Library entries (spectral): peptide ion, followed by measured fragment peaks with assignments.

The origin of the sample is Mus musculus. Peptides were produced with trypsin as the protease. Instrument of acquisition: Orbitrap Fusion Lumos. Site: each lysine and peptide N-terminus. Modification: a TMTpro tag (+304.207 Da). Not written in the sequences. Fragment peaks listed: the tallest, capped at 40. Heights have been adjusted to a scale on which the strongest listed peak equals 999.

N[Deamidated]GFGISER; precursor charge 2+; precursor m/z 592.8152
    Masse 136.0754 Int. 20
    Masse 158.0918 Int. 36 (y1-NH3)
    Masse 175.1184 Int. 271 (y1)
    Masse 217.0810 Int. 31 (int. SE)
    Masse 230.1694 Int. 95
    Masse 269.1235 Int. 22
    Masse 304.1602 Int. 21 (y2)
    Masse 305.2132 Int. 52 (cleaved tag)
    Masse 323.2236 Int. 41
    Masse 374.1659 Int. 70 (y3-NH3)
    Masse 391.1920 Int. 23 (y3)
    Masse 404.2813 Int. 21
    Masse 420.2397 Int. 356 (b1)
    Masse 451.3179 Int. 47
    Masse 477.2611 Int. 22 (b2)
    Masse 548.3700 Int. 68
    Masse 560.3342 Int. 22
    Masse 561.2958 Int. 27 (y5)
    Masse 624.3295 Int. 27 (b3)
    Masse 638.3081 Int. 48
    Masse 681.3488 Int. 135 (b4)
    Masse 743.4651 Int. 23
    Masse 748.3607 Int. 40 (y7-NH3)
    Masse 765.3839 Int. 999 (y7)
    Masse 794.4316 Int. 93 (b5)
    Masse 834.4042 Int. 38
    Masse 849.4949 Int. 20
    Masse 862.3975 Int. 43
    Masse 878.3330 Int. 27
    Masse 880.4090 Int. 79
    Masse 881.4607 Int. 34 (b6)
    Masse 896.3448 Int. 53
    Masse 955.4550 Int. 51
    Masse 982.5108 Int. 22
    Masse 1006.4590 Int. 41
    Masse 1010.4877 Int. 68
    Masse 1023.4791 Int. 215
    Masse 1120.6658 Int. 181
    Masse 1151.7416 Int. 101
    Masse 1166.6085 Int. 47
How sure: firm

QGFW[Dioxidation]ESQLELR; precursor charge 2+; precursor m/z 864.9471
    Masse 110.0712 Int. 179
    Masse 158.0923 Int. 71 (y1-NH3)
    Masse 175.1189 Int. 435 (y1)
    Masse 197.1286 Int. 85
    Masse 230.1701 Int. 294
    Masse 232.1768 Int. 84
    Masse 288.2031 Int. 485 (y2)
    Masse 305.2143 Int. 263 (cleaved tag)
    Masse 319.1935 Int. 102
    Masse 323.2248 Int. 117
    Masse 376.2880 Int. 71
    Masse 404.2830 Int. 198
    Masse 433.2734 Int. 339 (b1)
    Masse 451.3200 Int. 287
    Masse 475.3201 Int. 138
    Masse 484.2627 Int. 97
    Masse 490.2957 Int. 129 (b2)
    Masse 530.3320 Int. 73 (y4)
    Masse 548.3734 Int. 307
    Masse 634.3382 Int. 78
    Masse 637.3640 Int. 93 (b3)
    Masse 654.3897 Int. 125
    Masse 745.4210 Int. 214 (y6)
    Masse 830.4559 Int. 83
    Masse 855.4352 Int. 98 (b4)
    Masse 874.4617 Int. 85 (y7)
    Masse 985.4794 Int. 128
    Masse 1075.5066 Int. 302 (y8-NH3)
    Masse 1076.5098 Int. 730
    Masse 1200.5684 Int. 134
    Masse 1296.6244 Int. 122 (y10)
    Masse 1297.6254 Int. 360
    Masse 1425.6781 Int. 91
    Masse 1442.6986 Int. 117
    Masse 1497.7241 Int. 85
    Masse 1500.7252 Int. 130
    Masse 1550.7446 Int. 72
    Masse 1551.7357 Int. 256
    Masse 1568.7572 Int. 999
    Masse 1597.7446 Int. 72
How sure: good

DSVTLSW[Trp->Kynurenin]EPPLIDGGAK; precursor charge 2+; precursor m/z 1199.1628
    Masse 230.1701 Int. 92
    Masse 305.2139 Int. 78 (cleaved tag)
    Masse 388.2884 Int. 90
    Masse 420.2408 Int. 293 (b1)
    Masse 421.2818 Int. 98 (int. PPLI)
    Masse 451.3200 Int. 531 (y1)
    Masse 507.2739 Int. 261 (b2)
    Masse 522.3568 Int. 112 (y2)
    Masse 531.1570 Int. 68
    Masse 536.3071 Int. 166 (int. PPLID)
    Masse 550.3883 Int. 76
    Masse 578.3475 Int. 163 (a3)
    Masse 579.3792 Int. 72 (y3)
    Masse 586.3550 Int. 114 (y9++)
    Masse 606.3418 Int. 348 (b3)
    Masse 636.4003 Int. 579 (y4)
    Masse 689.3774 Int. 94 (b4-H2O)
    Masse 697.2313 Int. 95
    Masse 707.3908 Int. 376 (b4)
    Masse 720.4931 Int. 99
    Masse 721.3856 Int. 72
    Masse 751.4272 Int. 345 (y5)
    Masse 786.2783 Int. 99
    Masse 792.4789 Int. 77 (a5)
    Masse 802.4641 Int. 130 (b5-H2O)
    Masse 820.4742 Int. 370 (b5)
    Masse 864.5115 Int. 141 (y6)
    Masse 907.5071 Int. 153 (b6)
    Masse 977.5996 Int. 74 (y7)
    Masse 1015.5779 Int. 72
    Masse 1069.5880 Int. 134 (a7)
    Masse 1074.6506 Int. 132 (y8)
    Masse 1097.5808 Int. 175 (b7)
    Masse 1153.6886 Int. 61 (y9-H2O)
    Masse 1171.6998 Int. 999 (y9)
    Masse 1180.6155 Int. 80
    Masse 1226.6215 Int. 444 (b8)
    Masse 1282.7148 Int. 66
    Masse 1300.7444 Int. 60 (y10)
    Masse 1577.8517 Int. 110 (y12)
How sure: good